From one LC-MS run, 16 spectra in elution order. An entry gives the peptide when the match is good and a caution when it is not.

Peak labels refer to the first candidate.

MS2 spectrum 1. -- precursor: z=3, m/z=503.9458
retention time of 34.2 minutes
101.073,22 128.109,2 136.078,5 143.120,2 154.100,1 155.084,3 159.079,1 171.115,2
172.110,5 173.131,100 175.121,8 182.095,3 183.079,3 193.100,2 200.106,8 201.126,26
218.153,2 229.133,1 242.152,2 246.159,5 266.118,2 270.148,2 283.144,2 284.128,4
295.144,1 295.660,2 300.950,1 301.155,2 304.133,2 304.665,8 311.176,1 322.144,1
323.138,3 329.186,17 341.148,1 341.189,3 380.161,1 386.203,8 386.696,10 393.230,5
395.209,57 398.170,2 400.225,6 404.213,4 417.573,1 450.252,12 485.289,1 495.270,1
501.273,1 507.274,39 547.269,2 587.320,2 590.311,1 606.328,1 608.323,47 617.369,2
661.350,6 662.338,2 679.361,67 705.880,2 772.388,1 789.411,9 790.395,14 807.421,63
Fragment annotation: 175.121 is y1 +R | 617.369 is y5 | 606.328 is y10++ | 705.880 is y12++ +AQ | 171.115 is b2 +VA | 400.225 is b4 +QT | 661.350 is y11-H2O++ | 143.120 is a2 | 101.073 is imm. Q
Possible sequences:
  VAQTNEHILVTER: 0.90
Apparently also in the isolation window: SIQATGGFAR [z=2] - 201.126 is b2 | 246.159 is y2 | 329.186 is b3 | 393.230 is y3 | 450.252 is y4 | 501.273 is b5 | 507.274 is y5 | 608.323 is y6 | 679.361 is y7 | 807.421 is y8

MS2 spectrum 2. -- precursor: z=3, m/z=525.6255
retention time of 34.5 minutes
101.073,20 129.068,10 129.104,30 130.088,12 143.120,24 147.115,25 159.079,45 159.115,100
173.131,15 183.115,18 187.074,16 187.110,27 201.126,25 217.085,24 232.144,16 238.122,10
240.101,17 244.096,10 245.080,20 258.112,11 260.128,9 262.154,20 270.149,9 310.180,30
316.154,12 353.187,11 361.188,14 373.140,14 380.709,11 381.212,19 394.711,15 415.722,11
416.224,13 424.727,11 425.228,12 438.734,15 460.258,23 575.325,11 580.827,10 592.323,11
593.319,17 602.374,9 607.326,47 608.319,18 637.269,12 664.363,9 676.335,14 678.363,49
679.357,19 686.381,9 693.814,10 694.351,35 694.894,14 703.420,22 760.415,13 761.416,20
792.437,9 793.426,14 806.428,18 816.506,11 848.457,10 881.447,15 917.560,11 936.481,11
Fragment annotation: 147.115 is y1 +K | 602.374 is y6 | 703.420 is y7 +T | 816.506 is y8 +L | 917.560 is y9 +T | 580.827 is y11++ +DQ | 187.110 is b2 +SV | 316.154 is b3 +E | 129.104 is y1-H2O | 130.088 is y1-NH3 | 159.115 is a2 | 101.073 is imm. Q
Possible sequences:
  SVEVDQTLTGNGVKK: 0.99
Apparently also in the isolation window: DEQAFVEGR [z=2] - 232.144 is y2 | 245.080 is b2 | 361.188 is y3 | 373.140 is b3 | 460.258 is y4 | 607.326 is y5 | 678.363 is y6 | 806.428 is y7

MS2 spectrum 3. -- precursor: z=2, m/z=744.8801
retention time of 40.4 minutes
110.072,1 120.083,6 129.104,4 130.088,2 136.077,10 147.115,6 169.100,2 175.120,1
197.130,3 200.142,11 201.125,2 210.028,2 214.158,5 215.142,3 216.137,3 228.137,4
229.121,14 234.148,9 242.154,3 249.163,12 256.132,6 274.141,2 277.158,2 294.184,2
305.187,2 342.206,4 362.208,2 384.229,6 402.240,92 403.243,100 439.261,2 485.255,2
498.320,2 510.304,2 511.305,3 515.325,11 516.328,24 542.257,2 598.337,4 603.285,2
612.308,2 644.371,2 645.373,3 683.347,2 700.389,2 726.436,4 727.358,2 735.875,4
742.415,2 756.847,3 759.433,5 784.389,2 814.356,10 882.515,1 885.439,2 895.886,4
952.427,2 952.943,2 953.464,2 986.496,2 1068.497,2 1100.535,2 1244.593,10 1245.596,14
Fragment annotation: 147.115 is y1 +K | 362.208 is y3 +NT | 612.308 is y5 +SY | 683.347 is y6 +A | 784.389 is y7 +T | 885.439 is y8 +T | 986.496 is y9 +T | 1100.535 is y10 +N | 242.154 is b2 +QL | 129.104 is y1-H2O | 130.088 is y1-NH3 | 542.257 is y10-NH3++ | 485.255 is b4-H2O | 214.158 is a2 | 735.875 is prec-H2O++ | 120.083 is imm. F | 136.077 is imm. Y
Possible sequences:
  QLFNTTTASYNTK: 0.90

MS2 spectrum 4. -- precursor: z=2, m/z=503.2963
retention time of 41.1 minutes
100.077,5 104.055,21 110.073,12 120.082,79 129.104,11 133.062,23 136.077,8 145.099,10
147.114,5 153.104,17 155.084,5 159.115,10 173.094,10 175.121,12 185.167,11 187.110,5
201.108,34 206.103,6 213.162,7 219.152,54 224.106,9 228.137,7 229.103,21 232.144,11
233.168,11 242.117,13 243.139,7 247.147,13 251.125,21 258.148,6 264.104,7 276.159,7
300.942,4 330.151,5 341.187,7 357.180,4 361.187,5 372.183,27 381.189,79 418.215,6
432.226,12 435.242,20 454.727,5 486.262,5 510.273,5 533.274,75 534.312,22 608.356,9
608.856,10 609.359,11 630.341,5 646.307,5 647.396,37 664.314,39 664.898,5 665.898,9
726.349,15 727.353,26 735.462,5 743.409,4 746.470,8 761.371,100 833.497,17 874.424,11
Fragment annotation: 175.121 is y1 +R | 435.242 is y3 +PY | 534.312 is y4 +V | 647.396 is y5 +I | 746.470 is y6 +V | 833.497 is y7 +S | 173.094 is b2 +AT | 418.215 is y3-NH3 | 155.084 is b2-H2O | 242.117 is b3-H2O | 341.187 is b4-H2O | 145.099 is a2 | 136.077 is imm. Y
Possible sequences:
  ATSVIVPYR: 0.99
Apparently also in the isolation window: VFPMTAEGR [z=2] - 232.144 is y2 | 247.147 is b2 | 361.187 is y3 | 432.226 is y4 | 533.274 is y5 | 664.314 is y6 | 761.371 is y7

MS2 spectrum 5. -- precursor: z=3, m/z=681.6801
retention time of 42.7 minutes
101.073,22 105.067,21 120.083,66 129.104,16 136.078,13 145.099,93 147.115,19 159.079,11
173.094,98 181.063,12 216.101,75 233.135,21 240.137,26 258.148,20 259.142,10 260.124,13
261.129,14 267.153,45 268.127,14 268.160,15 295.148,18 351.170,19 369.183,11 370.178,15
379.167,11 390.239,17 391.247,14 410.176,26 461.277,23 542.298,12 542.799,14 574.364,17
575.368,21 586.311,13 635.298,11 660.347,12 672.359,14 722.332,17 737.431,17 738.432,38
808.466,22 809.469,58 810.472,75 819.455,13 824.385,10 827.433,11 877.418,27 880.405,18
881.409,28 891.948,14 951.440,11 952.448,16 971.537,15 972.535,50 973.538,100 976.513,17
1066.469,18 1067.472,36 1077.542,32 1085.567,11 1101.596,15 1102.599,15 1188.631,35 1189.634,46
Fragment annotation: 827.433 is y14++ | 891.948 is y15++ +E | 261.129 is b2 +M(+15.99)I | 233.135 is a2 | 120.083 is imm. F
Possible sequences:
  M(+15.99)IEFEKPNIHNIEEGAR: 0.60
  none of these: 0.40

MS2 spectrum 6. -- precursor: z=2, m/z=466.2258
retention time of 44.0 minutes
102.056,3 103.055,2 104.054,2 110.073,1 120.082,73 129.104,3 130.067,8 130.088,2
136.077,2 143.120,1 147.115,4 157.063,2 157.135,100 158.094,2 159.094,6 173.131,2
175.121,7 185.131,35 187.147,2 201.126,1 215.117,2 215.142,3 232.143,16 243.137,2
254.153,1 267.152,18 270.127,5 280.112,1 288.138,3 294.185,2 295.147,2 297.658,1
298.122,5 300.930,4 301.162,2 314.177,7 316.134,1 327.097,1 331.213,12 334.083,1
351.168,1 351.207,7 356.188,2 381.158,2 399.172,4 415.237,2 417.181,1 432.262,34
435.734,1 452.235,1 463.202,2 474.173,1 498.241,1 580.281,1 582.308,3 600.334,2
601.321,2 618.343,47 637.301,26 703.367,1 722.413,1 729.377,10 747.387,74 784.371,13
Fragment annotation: 147.115 is y1 +K | 294.185 is y2 +F | 351.207 is y3 +G | 580.281 is y5 +ND | 637.301 is y6 +G | 784.371 is y7 +F | 295.147 is b2 +FF | 129.104 is y1-H2O | 130.088 is y1-NH3 | 267.152 is a2 | 120.082 is imm. F
Possible sequences:
  FFGNDGFK: 0.99

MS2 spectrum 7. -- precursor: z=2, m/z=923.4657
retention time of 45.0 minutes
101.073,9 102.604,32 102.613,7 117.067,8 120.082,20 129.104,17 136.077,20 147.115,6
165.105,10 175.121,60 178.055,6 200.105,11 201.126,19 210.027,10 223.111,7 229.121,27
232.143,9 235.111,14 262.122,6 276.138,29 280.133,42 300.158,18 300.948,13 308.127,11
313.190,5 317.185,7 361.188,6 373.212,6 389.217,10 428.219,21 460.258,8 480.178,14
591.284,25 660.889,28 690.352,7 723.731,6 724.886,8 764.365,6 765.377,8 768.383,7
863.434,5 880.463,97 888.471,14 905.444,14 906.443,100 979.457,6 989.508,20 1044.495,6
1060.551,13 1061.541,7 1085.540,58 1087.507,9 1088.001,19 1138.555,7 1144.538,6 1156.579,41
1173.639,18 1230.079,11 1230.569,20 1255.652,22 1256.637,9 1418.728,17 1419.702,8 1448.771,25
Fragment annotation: 147.115 is y1 +K | 1085.540 is y9 | 1156.579 is y10 +A | 1255.652 is y11 +V | 229.121 is b2 +DL | 300.158 is b3 +A | 428.219 is b4 +Q | 591.284 is b5 +Y | 690.352 is b6 +V | 129.104 is y1-H2O | 765.377 is y13-NH3++ | 201.126 is a2 | 313.190 is int. LAQ | 101.073 is imm. Q | 136.077 is imm. Y
Possible sequences:
  DLAQYVAPGYTYDKNK: 0.99

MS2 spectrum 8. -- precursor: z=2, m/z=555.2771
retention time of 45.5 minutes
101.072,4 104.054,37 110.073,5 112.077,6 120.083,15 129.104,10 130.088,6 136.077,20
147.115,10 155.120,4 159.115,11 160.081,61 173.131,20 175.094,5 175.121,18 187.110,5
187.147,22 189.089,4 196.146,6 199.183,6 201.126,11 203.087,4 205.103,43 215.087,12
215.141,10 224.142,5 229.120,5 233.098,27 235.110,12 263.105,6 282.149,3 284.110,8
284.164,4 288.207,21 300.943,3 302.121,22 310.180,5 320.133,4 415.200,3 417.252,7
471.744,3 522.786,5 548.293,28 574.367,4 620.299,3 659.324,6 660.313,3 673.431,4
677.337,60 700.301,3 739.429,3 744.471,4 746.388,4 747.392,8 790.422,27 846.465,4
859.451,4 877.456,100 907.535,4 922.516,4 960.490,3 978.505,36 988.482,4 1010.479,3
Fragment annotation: 175.121 is y1 +R | 288.207 is y2 +I | 417.252 is y3 +E | 548.293 is y4 +M | 677.337 is y5 +E | 790.422 is y6 +I | 877.456 is y7 +S | 978.505 is y8 +T | 233.098 is b2 +MT | 320.133 is b3 +S | 659.324 is y5-H2O | 660.313 is y5-NH3 | 859.451 is y7-H2O | 960.490 is y8-H2O | 215.087 is b2-H2O | 302.121 is b3-H2O | 205.103 is a2 | 173.131 is int. SI-CO | 189.089 is int. TS | 201.126 is int. SI | 104.054 is imm. M
Possible sequences:
  MTSIEMEIR: 0.99
Apparently also in the isolation window: MAYAVIVTGGK [z=2] - 147.115 is y1 | 203.087 is b2 | 574.367 is y6 | 673.431 is y7 | 744.471 is y8 | 907.535 is y9

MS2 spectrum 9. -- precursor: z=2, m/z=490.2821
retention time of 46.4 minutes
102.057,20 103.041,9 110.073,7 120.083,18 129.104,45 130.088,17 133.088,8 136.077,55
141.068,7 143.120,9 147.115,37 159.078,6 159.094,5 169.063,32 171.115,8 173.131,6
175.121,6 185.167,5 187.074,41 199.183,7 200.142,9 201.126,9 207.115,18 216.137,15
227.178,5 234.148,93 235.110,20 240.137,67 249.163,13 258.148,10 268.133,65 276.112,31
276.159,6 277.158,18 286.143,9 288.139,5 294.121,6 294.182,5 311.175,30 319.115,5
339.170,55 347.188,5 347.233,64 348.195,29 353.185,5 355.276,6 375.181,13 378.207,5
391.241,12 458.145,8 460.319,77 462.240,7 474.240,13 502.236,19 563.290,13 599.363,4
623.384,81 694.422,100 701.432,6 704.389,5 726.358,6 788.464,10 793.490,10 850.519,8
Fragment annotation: 147.115 is y1 +K | 234.148 is y2 +S | 347.233 is y3 +L | 460.319 is y4 +L | 623.384 is y5 +Y | 694.422 is y6 +A | 793.490 is y7 +V | 850.519 is y8 +G | 187.074 is b2 +EG | 286.143 is b3 +V | 129.104 is y1-H2O | 130.088 is y1-NH3 | 216.137 is y2-H2O | 169.063 is b2-H2O | 268.133 is b3-H2O | 339.170 is b4-H2O | 502.236 is b5-H2O | 102.057 is a1 | 159.078 is a2 | 258.148 is a3 | 143.120 is int. VA-CO | 171.115 is int. VA | 173.131 is int. LS-CO | 199.183 is int. LL-CO | 201.126 is int. LS | 207.115 is int. AY-CO | 227.178 is int. LL | 235.110 is int. AY | 249.163 is int. YL-CO | 277.158 is int. YL | 348.195 is int. AYL | 136.077 is imm. Y
Possible sequences:
  EGVAYLLSK: 0.99

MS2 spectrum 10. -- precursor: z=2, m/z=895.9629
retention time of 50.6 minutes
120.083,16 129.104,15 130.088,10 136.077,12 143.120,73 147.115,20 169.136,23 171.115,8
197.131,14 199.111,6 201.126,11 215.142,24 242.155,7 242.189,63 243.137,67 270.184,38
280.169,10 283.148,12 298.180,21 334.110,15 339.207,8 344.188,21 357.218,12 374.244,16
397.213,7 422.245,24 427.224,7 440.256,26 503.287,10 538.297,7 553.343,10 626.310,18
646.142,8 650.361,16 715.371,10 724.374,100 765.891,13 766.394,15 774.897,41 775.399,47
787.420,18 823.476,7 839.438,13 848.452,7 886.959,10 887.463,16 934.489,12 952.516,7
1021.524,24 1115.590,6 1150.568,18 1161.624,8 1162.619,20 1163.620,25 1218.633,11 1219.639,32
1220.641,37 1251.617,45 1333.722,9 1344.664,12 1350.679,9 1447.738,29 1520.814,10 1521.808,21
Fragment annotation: 147.115 is y1 +K | 374.244 is y4 +GGI | 503.287 is y5 +E | 650.361 is y6 +F | 787.420 is y7 +H | 934.489 is y8 +F | 1021.524 is y9 +S | 1150.568 is y10 +E | 1251.617 is y11 +T | 626.310 is y11++ | 1350.679 is y12 +V | 1447.738 is y13 +P | 724.374 is y13++ | 774.897 is y14++ +T | 243.137 is b2 +LE | 344.188 is b3 +T | 129.104 is y1-H2O | 130.088 is y1-NH3 | 242.189 is y2-H2O | 357.218 is y4-NH3 | 715.371 is y13-H2O++ | 765.891 is y14-H2O++ | 215.142 is a2 | 886.959 is prec-H2O++ | 143.120 is int. GI-CO | 169.136 is int. PV-CO | 171.115 is int. GI | 197.131 is int. PV | 199.111 is int. TP | 201.126 is int. VT | 280.169 is int. TPV-H2O | 298.180 is int. TPV | 427.224 is int. ETPV | 120.083 is imm. F | 766.394 is y14-H2O++ 13C | 775.399 is y14++ 13C | 887.463 is prec-H2O++ 13C
Possible sequences:
  LETPVTESFHFEGGIK: 0.99

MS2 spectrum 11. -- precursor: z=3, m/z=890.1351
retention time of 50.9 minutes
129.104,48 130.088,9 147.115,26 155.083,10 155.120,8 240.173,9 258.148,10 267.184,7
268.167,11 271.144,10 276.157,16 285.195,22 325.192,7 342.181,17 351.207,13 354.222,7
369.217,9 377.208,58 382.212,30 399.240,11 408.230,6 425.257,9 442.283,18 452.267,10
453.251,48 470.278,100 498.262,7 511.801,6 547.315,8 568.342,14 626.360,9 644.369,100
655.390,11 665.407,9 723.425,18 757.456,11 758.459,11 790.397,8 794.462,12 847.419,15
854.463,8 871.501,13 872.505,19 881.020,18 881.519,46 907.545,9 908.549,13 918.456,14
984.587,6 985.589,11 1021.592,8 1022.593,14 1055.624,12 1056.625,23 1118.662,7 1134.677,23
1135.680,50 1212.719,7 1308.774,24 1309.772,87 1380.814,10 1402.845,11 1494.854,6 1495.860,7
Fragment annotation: 790.397 is y8 | 847.419 is y9 +G | 918.456 is y10 +A
Possible sequences:
  KIADYVFKPNAEGFGIAGPVAGM(+15.99)SGR: 0.60
  none of these: 0.40

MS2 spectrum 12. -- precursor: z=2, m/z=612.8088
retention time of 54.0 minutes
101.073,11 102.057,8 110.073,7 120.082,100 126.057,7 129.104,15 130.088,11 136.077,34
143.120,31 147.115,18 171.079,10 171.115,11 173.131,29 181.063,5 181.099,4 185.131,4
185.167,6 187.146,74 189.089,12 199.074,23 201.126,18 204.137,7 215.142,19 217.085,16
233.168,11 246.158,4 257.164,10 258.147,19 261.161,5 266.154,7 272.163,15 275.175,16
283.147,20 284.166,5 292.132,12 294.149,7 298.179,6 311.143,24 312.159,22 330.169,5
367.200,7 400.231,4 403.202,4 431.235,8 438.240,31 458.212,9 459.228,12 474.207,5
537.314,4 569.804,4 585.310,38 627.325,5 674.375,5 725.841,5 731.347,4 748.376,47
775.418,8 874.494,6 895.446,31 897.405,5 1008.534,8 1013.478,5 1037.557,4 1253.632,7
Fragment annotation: 147.115 is y1 +K | 275.175 is y2 +Q | 438.240 is y3 +Y | 585.310 is y4 +F | 748.376 is y5 +Y | 895.446 is y6 +F | 1008.534 is y7 +L | 217.085 is b2 +ES | 330.169 is b3 +L | 129.104 is y1-H2O | 130.088 is y1-NH3 | 257.164 is y2-H2O | 258.147 is y2-NH3 | 731.347 is y5-NH3 | 199.074 is b2-H2O | 312.159 is b3-H2O | 459.228 is b4-H2O | 102.057 is a1 | 189.089 is a2 | 173.131 is int. SL-CO | 201.126 is int. SL | 233.168 is int. LF-CO | 261.161 is int. LF | 283.147 is int. FY-CO | 292.132 is int. YQ | 311.143 is int. FY | 458.212 is int. FYF | 474.207 is int. YFY | 101.073 is imm. Q | 120.082 is imm. F | 136.077 is imm. Y
Possible sequences:
  ESLFYFYQK: 0.99
Apparently also in the isolation window: TITVAVDTYVTHAVYGK [z=3] - 204.137 is y2 | 215.142 is b2 | 367.200 is y3 | 537.314 is y5 | 674.375 is y6 | 775.418 is y7 | 874.494 is y8 | 1037.557 is y9 | 1253.632 is y11

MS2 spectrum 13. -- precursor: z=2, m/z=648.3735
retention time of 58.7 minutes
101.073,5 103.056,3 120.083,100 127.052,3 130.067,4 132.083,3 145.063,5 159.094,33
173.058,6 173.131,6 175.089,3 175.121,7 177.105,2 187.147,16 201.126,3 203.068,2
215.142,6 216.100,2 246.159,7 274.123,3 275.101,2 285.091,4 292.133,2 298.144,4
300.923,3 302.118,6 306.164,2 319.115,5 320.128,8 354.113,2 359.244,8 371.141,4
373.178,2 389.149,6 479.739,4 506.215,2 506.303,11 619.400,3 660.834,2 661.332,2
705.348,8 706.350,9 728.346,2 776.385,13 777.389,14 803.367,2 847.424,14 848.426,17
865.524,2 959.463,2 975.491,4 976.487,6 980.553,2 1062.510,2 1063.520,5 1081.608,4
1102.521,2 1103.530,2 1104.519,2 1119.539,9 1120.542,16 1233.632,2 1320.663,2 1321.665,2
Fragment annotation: 506.303 is y4 | 865.524 is y7 +FVI | 980.553 is y8 +D | 1081.608 is y9 +T | 215.142 is b2 +TL | 187.147 is a2 | 120.083 is imm. F
Possible sequences:
  TLTDFVIPYVK: 0.90

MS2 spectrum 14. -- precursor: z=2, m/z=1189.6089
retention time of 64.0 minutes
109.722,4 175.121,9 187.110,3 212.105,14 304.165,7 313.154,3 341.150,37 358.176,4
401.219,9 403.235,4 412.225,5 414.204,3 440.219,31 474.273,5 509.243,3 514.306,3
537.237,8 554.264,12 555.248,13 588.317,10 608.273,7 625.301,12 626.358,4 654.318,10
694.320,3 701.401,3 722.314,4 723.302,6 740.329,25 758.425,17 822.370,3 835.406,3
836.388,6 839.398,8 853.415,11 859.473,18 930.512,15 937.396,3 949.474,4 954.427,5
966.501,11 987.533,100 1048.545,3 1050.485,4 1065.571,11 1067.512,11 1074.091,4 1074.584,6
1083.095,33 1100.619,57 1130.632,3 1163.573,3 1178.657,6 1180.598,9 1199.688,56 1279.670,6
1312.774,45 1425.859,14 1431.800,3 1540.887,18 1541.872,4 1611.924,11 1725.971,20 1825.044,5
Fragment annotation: 175.121 is y1 +R | 304.165 is y2 +E | 401.219 is y3 +P | 514.306 is y4 +L | 1130.632 is y9 | 1431.800 is y12 +STI | 440.219 is b5-NH3 | 1180.598 is prec-H2O++
Possible sequences:
  TALGNEETMSTIQLDFLLPER: 0.90
Apparently also in the isolation window: DVPNEVNADIIVIGATGLNAVER [z=2] - 403.235 is y3 | 474.273 is y4 | 555.248 is b5 | 588.317 is y5 | 654.318 is b6 | 701.401 is y6 | 758.425 is y7 | 839.398 is b8 | 859.473 is y8 | 930.512 is y9 | 954.427 is b9 | 987.533 is y10 | 1067.512 is b10 | 1100.619 is y11 | 1199.688 is y12 | 1279.670 is b12 | 1312.774 is y13 | 1425.859 is y14 | 1540.887 is y15 | 1611.924 is y16 | 1725.971 is y17 | 1825.044 is y18

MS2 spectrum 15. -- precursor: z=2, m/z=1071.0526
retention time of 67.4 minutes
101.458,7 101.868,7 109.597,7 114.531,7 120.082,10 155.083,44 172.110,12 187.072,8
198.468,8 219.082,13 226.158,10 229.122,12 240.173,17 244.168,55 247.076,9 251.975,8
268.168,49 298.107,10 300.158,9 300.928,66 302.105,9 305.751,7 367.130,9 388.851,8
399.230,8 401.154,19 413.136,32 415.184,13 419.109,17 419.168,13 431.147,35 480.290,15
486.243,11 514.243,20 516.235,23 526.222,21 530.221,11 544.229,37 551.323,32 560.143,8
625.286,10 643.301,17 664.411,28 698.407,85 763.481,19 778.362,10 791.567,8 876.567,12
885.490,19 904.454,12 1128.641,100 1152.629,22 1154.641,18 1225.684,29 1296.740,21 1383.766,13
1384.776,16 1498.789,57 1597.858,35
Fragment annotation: 480.290 is y4 | 551.323 is y5 +A | 664.411 is y6 +I | 763.481 is y7 +V | 876.567 is y8 +L | 1154.641 is y10 +DY | 1225.684 is y11 +A | 1296.740 is y12 +A | 1383.766 is y13 +S | 1498.789 is y14 +D | 1597.858 is y15 +V | 431.147 is b4 | 544.229 is b5 +L | 643.301 is b6 +V | 298.107 is b3-H2O | 413.136 is b4-H2O | 526.222 is b5-H2O | 625.286 is b6-H2O | 516.235 is a5 | 300.158 is int. ADL | 399.230 is int. ADLV | 415.184 is int. DADL | 1384.776 is y13 13C
Possible sequences:
  EDADLVDSAADYLVIAGYLK: 0.99

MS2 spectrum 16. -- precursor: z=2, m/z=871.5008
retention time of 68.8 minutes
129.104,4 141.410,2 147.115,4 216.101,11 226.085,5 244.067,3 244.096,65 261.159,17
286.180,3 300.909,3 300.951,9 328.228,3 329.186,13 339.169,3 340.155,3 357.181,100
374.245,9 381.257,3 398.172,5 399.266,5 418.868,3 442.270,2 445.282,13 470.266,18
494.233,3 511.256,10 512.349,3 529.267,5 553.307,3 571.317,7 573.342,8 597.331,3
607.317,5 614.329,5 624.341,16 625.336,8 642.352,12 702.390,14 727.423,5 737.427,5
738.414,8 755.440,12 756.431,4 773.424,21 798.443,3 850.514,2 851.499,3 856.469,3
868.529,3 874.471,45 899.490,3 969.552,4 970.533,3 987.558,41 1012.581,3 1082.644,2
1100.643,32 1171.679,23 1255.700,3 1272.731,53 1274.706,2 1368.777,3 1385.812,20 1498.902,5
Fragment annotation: 147.115 is y1 +K | 261.159 is y2 +N | 374.245 is y3 +L | 445.282 is y4 +A | 573.342 is y5 +Q | 702.390 is y6 +E | 773.424 is y7 +A | 874.471 is y8 +T | 987.558 is y9 +L | 1100.643 is y10 +L | 1171.679 is y11 +A | 1272.731 is y12 +T | 1385.812 is y13 +I | 1498.902 is y14 +L | 244.096 is b2 +NE | 357.181 is b3 +L | 470.266 is b4 +I | 571.317 is b5 +T | 642.352 is b6 +A | 755.440 is b7 +L | 868.529 is b8 +L | 129.104 is y1-H2O | 856.469 is y8-H2O | 969.552 is y9-H2O | 970.533 is y9-NH3 | 1082.644 is y10-H2O | 1255.700 is y12-NH3 | 1368.777 is y13-NH3 | 226.085 is b2-H2O | 339.169 is b3-H2O | 340.155 is b3-NH3 | 553.307 is b5-H2O | 624.341 is b6-H2O | 737.427 is b7-H2O | 738.414 is b7-NH3 | 850.514 is b8-H2O | 851.499 is b8-NH3 | 216.101 is a2 | 329.186 is a3 | 442.270 is a4 | 286.180 is int. ITA | 328.228 is int. LIT | 399.266 is int. LITA
Possible sequences:
  NELITALLTAEQALNK: 0.99

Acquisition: Recorded for this sample: material: bacterial cells; medium: meat simulation medium; time: exponential growth phase. Proteins were digested with trypsin. MS2 spectra: HCD, acquired on Q Exactive HF-X.